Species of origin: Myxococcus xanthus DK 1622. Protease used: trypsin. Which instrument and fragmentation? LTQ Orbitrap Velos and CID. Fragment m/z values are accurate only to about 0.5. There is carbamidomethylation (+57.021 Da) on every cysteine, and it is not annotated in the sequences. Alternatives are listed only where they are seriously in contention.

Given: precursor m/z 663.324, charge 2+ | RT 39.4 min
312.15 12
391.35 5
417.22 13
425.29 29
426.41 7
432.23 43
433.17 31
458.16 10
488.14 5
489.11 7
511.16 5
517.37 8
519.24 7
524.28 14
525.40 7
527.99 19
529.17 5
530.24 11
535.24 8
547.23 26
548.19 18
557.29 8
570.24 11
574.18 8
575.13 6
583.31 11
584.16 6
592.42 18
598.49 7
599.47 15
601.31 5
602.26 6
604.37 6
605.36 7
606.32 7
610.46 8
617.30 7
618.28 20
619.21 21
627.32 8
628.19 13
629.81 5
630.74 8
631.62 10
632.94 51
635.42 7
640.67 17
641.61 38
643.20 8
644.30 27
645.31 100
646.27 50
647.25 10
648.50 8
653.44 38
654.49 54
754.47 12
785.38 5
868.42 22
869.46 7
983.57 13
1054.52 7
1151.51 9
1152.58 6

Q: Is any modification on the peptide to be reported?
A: None to report.

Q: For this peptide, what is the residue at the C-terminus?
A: The residue is arginine (R).

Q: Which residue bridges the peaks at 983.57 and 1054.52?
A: A difference of 70.95 is observed; it matches alanine (A), residue mass 71.04.

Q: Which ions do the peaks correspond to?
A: y2 = 312.15; y3 = 425.29; y4 = 524.28; y5 = 653.44; y6 = 754.47; y7 = 868.42; y8 = 983.57; y9 = 1054.52; y9 2+ = 527.99; y10 2+ = 592.42; b5 = 458.16; b11 = 1151.51; y5-H2O = 635.42; b8-NH3 = 785.38; parent-H2O 2+ = 654.49; y3 isotope = 426.41; y7 isotope = 869.46; b11 isotope = 1152.58

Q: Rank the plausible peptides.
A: AAEADNTEVLHR
Confidence: 99%

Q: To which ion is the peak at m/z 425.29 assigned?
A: m/z 425.29, ion y3, the last 3 residues (LHR), charge 1+.

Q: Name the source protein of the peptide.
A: Class I glutamine amidotransferase family protein (MXAN_3825, Q1D5R6), residues 210 to 221.

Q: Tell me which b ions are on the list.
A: b5 and b11.

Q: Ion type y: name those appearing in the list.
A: y2, y3, y4, y5, y6, y7, y8, y9 and y10.